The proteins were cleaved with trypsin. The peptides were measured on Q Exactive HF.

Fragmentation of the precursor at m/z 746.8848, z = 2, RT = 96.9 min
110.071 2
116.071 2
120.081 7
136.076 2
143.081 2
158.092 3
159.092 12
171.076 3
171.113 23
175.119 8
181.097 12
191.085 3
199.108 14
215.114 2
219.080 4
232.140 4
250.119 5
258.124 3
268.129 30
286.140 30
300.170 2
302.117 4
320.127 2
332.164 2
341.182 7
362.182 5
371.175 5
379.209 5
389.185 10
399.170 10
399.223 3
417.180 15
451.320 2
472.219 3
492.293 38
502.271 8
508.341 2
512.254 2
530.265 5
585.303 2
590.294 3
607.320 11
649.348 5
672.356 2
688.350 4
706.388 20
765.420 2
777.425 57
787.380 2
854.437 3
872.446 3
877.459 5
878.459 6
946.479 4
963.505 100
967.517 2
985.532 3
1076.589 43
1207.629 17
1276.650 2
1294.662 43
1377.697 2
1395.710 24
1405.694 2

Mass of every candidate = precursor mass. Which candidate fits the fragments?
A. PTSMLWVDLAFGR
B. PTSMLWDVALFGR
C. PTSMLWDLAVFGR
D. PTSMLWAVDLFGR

D - PTSMLWAVDLFGR. Matches (b and y ions) = 13 for A, 14 for B, 13 for C and 17 for D.

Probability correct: 99%
Peak labels:
m/z 963.505: y8
m/z 777.425: y7
m/z 1076.589: y9
m/z 1294.662: y11
m/z 492.293: y4
m/z 268.129: b3-18
m/z 286.140: b3
m/z 1395.710: y12
m/z 171.113: a2
m/z 706.388: y6
m/z 1207.629: y10
m/z 417.180: b4
m/z 199.108: b2
m/z 181.097: b2-18
m/z 159.092: immonium W
m/z 607.320: y5
m/z 389.185: a4
m/z 399.170: b4-18
m/z 175.119: y1
m/z 502.271: a5
m/z 120.081: immonium F
m/z 379.209: y3
m/z 530.265: b5
m/z 362.182: y3-17
m/z 219.080: SM internal
m/z 302.117: TSM-18 internal
m/z 232.140: y2
m/z 946.479: y8-17
m/z 472.219: WAVD internal
m/z 399.223: AVDL internal
m/z 590.294: y5-17
m/z 258.124: WA internal
m/z 191.085: SM-28 internal
m/z 158.092: y1-17
m/z 512.254: b5-18
m/z 1377.697: y12-18
m/z 332.164: SML internal
m/z 215.114: y2-17
m/z 787.380: b7
m/z 300.170: LW internal
m/z 1276.650: y11-18
m/z 320.127: TSM internal